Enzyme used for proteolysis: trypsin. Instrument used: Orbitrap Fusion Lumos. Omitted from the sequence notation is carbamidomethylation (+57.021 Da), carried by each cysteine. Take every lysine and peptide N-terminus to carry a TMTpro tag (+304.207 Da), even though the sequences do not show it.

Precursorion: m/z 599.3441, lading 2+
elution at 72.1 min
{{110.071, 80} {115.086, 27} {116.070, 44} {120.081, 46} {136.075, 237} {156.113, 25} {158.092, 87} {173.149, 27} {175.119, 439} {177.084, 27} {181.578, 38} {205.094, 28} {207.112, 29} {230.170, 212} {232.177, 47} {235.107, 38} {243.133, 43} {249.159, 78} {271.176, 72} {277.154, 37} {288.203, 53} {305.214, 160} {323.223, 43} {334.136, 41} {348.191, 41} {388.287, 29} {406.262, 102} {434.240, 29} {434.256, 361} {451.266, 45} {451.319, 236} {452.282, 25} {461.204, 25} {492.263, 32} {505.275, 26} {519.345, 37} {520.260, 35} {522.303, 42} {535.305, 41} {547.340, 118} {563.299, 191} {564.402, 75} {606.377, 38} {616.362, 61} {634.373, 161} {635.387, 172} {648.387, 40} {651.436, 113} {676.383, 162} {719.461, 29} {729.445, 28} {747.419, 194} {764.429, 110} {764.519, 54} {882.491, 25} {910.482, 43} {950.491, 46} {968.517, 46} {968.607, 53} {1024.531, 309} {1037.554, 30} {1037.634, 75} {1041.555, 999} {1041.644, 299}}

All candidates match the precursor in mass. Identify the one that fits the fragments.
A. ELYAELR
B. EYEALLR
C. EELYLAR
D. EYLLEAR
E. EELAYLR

Option E. b and y ions with a match: 6 for A, 5 for B, 7 for C, 3 for D and 11 for E.

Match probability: 99%
Explained peaks: 175.119 y1, 288.203 y2, 451.266 y3, 522.303 y4, 635.387 y5, 764.429 y6, 434.256 b1, 563.299 b2, 676.383 b3, 747.419 b4, 910.482 b5, 158.092 y1-NH3, 271.176 y2-NH3, 434.240 y3-NH3, 505.275 y4-NH3, 406.262 a1, 535.305 a2, 648.387 a3, 882.491 a5, 348.191 LAY internal, 136.075 immonium Y, 305.214 tag ion